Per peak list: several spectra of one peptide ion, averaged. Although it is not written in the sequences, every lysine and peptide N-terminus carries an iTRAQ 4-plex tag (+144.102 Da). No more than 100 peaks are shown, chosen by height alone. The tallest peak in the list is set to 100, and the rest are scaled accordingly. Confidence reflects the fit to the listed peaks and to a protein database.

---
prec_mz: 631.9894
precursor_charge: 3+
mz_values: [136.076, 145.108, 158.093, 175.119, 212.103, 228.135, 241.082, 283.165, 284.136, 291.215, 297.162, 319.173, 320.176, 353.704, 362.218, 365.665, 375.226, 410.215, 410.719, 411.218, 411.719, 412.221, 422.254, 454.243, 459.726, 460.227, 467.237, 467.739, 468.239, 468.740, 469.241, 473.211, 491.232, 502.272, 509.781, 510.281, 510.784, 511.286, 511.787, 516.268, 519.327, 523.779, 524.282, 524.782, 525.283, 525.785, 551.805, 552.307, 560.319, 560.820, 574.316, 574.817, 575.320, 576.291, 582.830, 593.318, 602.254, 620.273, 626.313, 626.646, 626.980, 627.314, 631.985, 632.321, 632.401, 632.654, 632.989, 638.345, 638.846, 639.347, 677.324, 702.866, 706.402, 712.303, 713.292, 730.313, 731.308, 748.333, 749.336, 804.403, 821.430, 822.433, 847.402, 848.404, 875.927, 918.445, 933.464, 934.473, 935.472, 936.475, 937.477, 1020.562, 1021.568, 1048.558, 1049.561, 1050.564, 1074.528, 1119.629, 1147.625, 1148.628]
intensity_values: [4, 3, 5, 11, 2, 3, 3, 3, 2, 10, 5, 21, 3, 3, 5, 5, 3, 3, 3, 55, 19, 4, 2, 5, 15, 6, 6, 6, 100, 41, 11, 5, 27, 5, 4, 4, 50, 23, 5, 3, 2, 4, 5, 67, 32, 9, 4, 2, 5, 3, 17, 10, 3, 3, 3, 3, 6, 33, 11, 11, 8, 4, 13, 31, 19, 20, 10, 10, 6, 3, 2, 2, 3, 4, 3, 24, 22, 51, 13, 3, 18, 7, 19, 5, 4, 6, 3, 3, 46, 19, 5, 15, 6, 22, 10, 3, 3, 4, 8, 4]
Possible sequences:
1) YRELDNLVQEGNGSR [confident, 99%]
PTMs: only the fixed ones
Share of listed intensity explained: 64%
Protein match: Chloroquine resistance transporter (CRT, Q8IBZ9)
Location: 20-34
Species: Plasmodium falciparum
Fragment matches: 175.119: y1+, 319.173: y3+, 593.318: b3+, 297.162: b3++, 706.402: b4+, 353.704: b4++, 821.430: b5+, 411.218: b5++, 935.472: b6+, 468.239: b6++, 1048.558: b7+, 524.782: b7++, 1147.625: b8+, 574.316: b8++, 638.345: b9++, 702.866: b10++, 158.093: y1-NH3+, 473.211: y5-NH3+, 602.254: y6-NH3+, 730.313: y7-NH3+, 576.291: b3-NH3+, 804.403: b5-NH3+, 918.445: b6-NH3+, 459.726: b6-NH3++, 516.268: b7-NH3++, 1020.562: a7+, 1119.629: a8+, 626.313: precursor-NH3+++, 631.985: precursor+++, 228.135: int(NL), 136.076: imm. Y, 145.108: cleaved tag, 320.176: y3+ iso1, 411.719: b5++ iso1, 412.221: b5++ iso2, 460.227: b6-NH3++ iso1, 468.740: b6++ iso1, 469.241: b6++ iso2, 525.283: b7++ iso1, 525.785: b7++ iso2, 574.817: b8++ iso1, 575.320: b8++ iso2, 626.646: precursor-NH3+++ iso1, 626.980: precursor-NH3+++ iso2, 627.314: precursor-NH3+++ iso3, 638.846: b9++ iso1, 639.347: b9++ iso2, 731.308: y7-NH3+ iso1, 822.433: b5+ iso1, 936.475: b6+ iso1, 937.477: b6+ iso2, 1021.568: a7+ iso1, 1049.561: b7+ iso1, 1050.564: b7+ iso2, 1148.628: b8+ iso1

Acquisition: This sample is of Plasmodium falciparum origin. Acquired with HCD fragmentation.